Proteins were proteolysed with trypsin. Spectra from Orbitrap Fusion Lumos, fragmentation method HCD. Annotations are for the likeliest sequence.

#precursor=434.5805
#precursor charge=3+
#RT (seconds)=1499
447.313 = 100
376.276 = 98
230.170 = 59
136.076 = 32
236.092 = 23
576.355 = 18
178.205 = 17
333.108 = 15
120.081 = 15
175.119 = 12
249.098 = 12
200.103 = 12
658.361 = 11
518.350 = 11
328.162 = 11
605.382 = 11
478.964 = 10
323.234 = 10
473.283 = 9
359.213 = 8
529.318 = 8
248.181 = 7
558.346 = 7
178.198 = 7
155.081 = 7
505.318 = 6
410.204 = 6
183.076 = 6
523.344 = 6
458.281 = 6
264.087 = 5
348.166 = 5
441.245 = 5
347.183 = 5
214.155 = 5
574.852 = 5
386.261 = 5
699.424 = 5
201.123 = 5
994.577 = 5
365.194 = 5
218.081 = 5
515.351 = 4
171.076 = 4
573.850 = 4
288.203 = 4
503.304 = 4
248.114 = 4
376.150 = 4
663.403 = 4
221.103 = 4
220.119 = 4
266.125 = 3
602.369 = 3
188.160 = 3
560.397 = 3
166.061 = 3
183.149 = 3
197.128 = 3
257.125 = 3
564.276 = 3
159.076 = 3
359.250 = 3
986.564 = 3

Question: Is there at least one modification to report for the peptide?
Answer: Yes. To be listed: a TMT 6/10/11-plex tag on K10.

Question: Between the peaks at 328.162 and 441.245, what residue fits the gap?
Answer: For a gap of 113.083, the match is leucine or isoleucine (L/I), with residue mass 113.084.

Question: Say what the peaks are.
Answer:
376.276,y1 +K(tmt)
447.313,y2 +A
576.355,y3 +E
200.103,b2 +AQ
328.162,b3 +Q
441.245,b4 +L
359.250,y1-NH3
558.346,y3-H2O
183.076,b2-NH3
230.170,whole tag

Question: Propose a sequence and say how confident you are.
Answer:
1. AQQLADVEAK(tmt), probability 99%

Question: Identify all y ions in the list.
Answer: y1, y2 and y3.

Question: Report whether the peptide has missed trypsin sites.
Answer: No, none.